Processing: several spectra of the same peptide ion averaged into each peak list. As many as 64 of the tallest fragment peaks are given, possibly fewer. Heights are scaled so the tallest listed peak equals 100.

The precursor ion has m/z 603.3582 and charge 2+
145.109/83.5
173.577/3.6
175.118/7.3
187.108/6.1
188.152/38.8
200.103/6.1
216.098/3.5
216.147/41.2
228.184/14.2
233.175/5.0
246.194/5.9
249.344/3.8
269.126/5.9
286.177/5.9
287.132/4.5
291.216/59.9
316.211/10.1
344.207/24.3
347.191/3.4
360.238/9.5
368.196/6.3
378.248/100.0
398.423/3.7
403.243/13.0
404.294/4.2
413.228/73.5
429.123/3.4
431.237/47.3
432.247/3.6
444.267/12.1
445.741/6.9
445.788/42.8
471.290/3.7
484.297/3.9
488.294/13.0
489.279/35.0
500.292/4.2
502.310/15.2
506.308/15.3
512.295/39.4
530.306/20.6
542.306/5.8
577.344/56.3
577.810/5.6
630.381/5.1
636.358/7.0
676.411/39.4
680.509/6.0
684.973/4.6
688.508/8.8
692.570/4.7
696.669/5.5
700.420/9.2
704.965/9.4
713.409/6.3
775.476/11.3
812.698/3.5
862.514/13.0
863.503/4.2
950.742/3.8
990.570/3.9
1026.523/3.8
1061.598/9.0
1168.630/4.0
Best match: [+144.1021]-AQSVVAQSK[+144.1021] (prob. 99%)
Modified residues: an iTRAQ 4-plex tag on the N-terminus and an iTRAQ 4-plex tag on K9; Chemical formula: C46[13C]6H92N14[15N]2O16; Calculated monoisotopic mass: 1204.7019 Da; Share of listed intensity explained: 77%; Cleavages seen: 8 of 8; Protein's organism: Arabidopsis thaliana
Fragment matches: whole tag (145.11), internal SV (187.11), a1 (188.15), internal AQ (200.10), internal QS (216.10), b1 (216.15), internal AQS-H2O (269.13), internal SVV (286.18), internal AQS (287.13), y1 (291.22), a2 (316.21), b2 (344.21), y2-H2O (360.24), y2 (378.25), a3 (403.24), b3-H2O (413.23), b3 (431.24), b3 13C (432.25), y3-H2O (488.29), y3-NH3 (489.28), a4 (502.31), y3 (506.31), b4-H2O (512.30), b4 (530.31), y4 (577.34), y5 (676.41), y6 (775.48), y7 (862.51), y7 13C (863.50), y8 (990.57)

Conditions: Organism of origin: Arabidopsis thaliana. Acquired with HCD fragmentation.